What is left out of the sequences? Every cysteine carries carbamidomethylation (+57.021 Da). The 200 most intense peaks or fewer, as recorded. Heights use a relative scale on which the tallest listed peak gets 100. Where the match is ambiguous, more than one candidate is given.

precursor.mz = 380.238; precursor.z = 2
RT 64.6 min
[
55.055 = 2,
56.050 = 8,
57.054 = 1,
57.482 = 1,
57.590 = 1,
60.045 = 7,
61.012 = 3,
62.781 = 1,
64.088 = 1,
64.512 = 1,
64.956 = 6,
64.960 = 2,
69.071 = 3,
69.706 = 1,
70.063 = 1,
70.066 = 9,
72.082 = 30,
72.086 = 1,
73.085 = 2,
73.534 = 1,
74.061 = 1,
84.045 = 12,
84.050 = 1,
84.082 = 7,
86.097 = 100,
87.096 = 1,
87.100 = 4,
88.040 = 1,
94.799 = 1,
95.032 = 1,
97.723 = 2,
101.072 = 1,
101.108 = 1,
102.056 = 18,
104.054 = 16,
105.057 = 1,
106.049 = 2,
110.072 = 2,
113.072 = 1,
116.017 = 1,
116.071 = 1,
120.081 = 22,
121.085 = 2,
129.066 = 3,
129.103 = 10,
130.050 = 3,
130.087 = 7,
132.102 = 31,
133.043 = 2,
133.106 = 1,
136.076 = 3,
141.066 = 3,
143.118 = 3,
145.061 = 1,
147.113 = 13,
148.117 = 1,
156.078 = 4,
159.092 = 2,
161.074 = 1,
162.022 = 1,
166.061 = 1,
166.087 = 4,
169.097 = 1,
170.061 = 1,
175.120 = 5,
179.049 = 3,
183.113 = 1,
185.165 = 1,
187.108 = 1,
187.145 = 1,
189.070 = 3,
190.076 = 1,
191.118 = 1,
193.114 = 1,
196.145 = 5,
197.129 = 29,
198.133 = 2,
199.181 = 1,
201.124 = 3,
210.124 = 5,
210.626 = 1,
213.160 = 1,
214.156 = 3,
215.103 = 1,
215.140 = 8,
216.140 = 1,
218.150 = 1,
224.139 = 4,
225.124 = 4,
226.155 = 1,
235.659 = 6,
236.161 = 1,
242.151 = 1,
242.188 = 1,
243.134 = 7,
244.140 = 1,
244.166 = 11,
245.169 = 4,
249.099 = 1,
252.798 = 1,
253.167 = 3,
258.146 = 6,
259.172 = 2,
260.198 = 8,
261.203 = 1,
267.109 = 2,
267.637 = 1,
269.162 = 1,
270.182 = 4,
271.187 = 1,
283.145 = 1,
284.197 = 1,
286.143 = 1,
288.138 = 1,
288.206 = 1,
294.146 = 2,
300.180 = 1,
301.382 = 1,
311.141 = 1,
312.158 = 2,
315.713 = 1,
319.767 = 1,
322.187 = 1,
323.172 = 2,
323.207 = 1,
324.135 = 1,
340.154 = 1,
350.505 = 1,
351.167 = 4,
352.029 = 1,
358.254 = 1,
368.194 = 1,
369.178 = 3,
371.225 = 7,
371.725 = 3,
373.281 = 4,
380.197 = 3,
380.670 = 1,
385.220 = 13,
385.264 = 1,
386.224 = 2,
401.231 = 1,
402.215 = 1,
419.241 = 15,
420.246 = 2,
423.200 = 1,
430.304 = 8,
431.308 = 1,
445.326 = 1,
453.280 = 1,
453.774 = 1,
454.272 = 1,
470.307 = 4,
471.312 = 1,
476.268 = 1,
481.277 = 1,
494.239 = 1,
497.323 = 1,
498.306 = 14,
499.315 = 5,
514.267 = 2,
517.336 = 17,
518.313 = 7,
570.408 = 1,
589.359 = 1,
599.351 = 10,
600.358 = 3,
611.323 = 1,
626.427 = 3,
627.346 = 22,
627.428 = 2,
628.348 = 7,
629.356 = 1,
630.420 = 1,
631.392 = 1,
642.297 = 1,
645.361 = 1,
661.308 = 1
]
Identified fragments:
m/z 147.113: y1
m/z 260.198: y2
m/z 373.281: y3
m/z 430.304: y4
m/z 517.336: y5
m/z 259.172: y5^2
m/z 630.420: y6
m/z 315.713: y6^2
m/z 243.134: b2
m/z 129.103: y1-H2O
m/z 130.087: y1-NH3
m/z 242.188: y2-H2O
m/z 225.124: b2-H2O
m/z 312.158: b3-H2O
m/z 369.178: b4-H2O
m/z 102.056: a1
m/z 215.140: a2
m/z 258.146: LSG internal
m/z 284.197: GLL internal
m/z 60.045: imm S
m/z 84.045: imm E-H2O
m/z 84.082: imm K-NH3
m/z 86.097: imm L/I
m/z 101.108: imm K
m/z 87.100: imm L/I iso1
m/z 148.117: y1 iso1
m/z 244.140: b2 iso1
m/z 261.203: y2 iso1
m/z 431.308: y4 iso1
Best hit: ELSGLLK (near certain)
Modifications: none | Matched intensity: 36% | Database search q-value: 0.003 | From protein: DNA 3'-5' helicase (NEMVEDRAFT_v1g200169, A7RPI7) | Protein positions: 334-340

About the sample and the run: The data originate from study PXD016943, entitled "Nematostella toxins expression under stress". Source species: Nematostella vectensis. Conditions of this sample: material: whole polyps (3 females pooled); strain: North Carolina population; treatment: control (20 °C, normal conditions). Digestion: trypsin. Tandem mass spectra were obtained on Q Exactive by means of HCD fragmentation.